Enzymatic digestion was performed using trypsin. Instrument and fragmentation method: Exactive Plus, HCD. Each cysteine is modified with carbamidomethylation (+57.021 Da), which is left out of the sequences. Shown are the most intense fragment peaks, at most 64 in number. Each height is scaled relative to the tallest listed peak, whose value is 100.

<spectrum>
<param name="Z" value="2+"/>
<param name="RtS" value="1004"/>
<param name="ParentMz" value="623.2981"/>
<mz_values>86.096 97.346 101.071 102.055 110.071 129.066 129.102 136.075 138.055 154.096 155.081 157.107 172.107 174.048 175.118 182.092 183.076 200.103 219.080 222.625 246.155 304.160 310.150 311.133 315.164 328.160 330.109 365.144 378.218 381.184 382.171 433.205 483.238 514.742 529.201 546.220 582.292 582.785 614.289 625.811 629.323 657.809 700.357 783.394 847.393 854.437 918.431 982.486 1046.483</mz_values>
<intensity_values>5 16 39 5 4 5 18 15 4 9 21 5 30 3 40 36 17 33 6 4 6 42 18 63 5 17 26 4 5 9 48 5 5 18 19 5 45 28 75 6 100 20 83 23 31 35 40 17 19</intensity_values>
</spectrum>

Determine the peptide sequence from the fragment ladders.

A neutral mass of 1244.582 Da follows from the precursor at m/z 623.2981 with charge 2+.

y ladder from the C-terminus, baseline water + proton = 19.018:
y1 175.118: +156.100 = R
y2 304.160: +129.042 = E
y3 433.205: +129.045 = E
y5 629.323: +196.118 = possibly P + V
y6 700.357: +71.034 = A
y7 847.393: +147.036 = M(+15.99)
y8 918.431: +71.038 = A
y9 1046.483: +128.052 = Q
Mass difference, last y ion to MH+: 199.11 = possibly A + Q

From a start of one proton (1.007), the b ions read from the N-terminal end:
b2 200.103: +199.096 = possibly A + Q
b3 328.160: +128.057 = Q

So far the sequence reads [199.096]QAM[+15.9949]A[196.118]EER, with masses in place of the unread parts.

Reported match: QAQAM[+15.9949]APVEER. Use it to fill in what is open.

199.096: QA, 199.096 by calculation
196.118: PV, 196.121 by calculation
The peptide's calculated mass is 1244.582 Da.

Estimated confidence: very strong, 99%
Peaks accounted for:
mz,ion
175.118,y1
304.160,y2
433.205,y3
629.323,y5
315.164,y5^2+
700.357,y6
847.393,y7
918.431,y8
1046.483,y9
200.103,b2
328.160,b3
157.107,y1-H2O
783.394,y7-CH4SO
854.437,y8-CH4SO
982.486,y9-CH4SO
514.742,y9-H2O^2+
182.092,b2-H2O
183.076,b2-NH3
310.150,b3-H2O
311.133,b3-NH3
381.184,b4-H2O
382.171,b4-NH3
529.201,b5-NH3
101.071,a1
172.107,a2
614.289,precursor-H2O^2+
219.080,internal AM[+15.9949]
102.055,Imm-E